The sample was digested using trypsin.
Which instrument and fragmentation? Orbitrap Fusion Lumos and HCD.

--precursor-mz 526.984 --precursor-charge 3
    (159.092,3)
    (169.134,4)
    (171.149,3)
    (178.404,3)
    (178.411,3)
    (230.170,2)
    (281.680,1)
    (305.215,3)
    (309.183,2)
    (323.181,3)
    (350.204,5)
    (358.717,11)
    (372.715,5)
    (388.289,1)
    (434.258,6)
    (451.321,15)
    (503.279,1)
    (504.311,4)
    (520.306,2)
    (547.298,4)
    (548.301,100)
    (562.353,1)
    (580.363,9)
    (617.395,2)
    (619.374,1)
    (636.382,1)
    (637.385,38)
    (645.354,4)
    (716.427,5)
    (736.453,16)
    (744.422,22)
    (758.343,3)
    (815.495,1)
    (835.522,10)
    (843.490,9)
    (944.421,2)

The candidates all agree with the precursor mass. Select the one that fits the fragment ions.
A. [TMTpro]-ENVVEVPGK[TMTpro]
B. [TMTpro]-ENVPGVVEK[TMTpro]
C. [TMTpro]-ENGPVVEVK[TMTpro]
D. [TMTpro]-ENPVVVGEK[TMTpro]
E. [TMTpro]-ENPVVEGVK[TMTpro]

Which one? D, [TMTpro]-ENPVVVGEK[TMTpro].

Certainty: almost certain, 99%
Annotation: 548.301 b2; 637.385 y3; 744.422 b4; 736.453 y4; 451.321 y1; 835.522 y5; 580.363 y2; 843.490 b5; 434.258 b1; 716.427 a4; 645.354 b3; 305.215 whole tag; 520.306 a2; 815.495 a5; 281.680 y2-H2O^2+; 619.374 y3-H2O; 562.353 y2-H2O